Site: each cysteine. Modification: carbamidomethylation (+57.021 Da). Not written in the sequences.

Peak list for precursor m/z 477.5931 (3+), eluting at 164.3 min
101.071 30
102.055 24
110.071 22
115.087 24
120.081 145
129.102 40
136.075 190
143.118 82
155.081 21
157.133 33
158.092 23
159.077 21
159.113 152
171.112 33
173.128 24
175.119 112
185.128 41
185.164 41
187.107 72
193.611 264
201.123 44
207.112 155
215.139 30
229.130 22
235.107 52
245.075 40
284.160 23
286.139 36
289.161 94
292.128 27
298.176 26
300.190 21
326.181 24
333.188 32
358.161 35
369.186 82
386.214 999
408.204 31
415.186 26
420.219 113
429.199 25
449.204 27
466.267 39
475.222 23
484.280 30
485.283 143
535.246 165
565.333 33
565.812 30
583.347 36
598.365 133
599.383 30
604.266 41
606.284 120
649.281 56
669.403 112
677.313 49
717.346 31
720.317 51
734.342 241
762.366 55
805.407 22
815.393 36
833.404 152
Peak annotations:
Imm-E	102.06
Imm-Y	136.08
internal GI-CO	143.12
internal PG	155.08
internal IA-CO	157.13
y1-NH3	158.09
internal GI	171.11
y1	175.12
internal IA	185.13
y4++	193.61
a2	207.11
b2	235.11
internal DE	245.08
internal GID	286.14
y3	289.16
b3	292.13
internal IDE	358.16
y4-NH3	369.19
y4	386.21
internal DEIA	429.20
internal YGID	449.20
y5	485.28
y6	598.37
b6	649.28
y7	669.40
b7	762.37
a8	805.41
b8-H2O	815.39
b8	833.40
Top hit: AYGIDEIALVPGGR
Conf.: firm
Could also be: none found
Modified residues: none
Calculated monoisotopic mass: 1429.7565 Da
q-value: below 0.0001
Precursor neutral mass: 1429.757 Da
Stretches of unproven order: A1-Y2, I4-E6
Likely co-fragmented peptide: SVITTVVGAADSASR (3+, m/z 478.59): b2 187.11, b3 300.19, y3 333.19, y4 420.22, y5 535.25, y6 606.28, y8 734.34

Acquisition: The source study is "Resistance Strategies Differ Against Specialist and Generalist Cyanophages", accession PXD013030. Recorded for this sample: organism: Synechococcus; treatment: cyanophage infection. Digestion: trypsin. MS2 spectra: HCD, acquired on Q Exactive.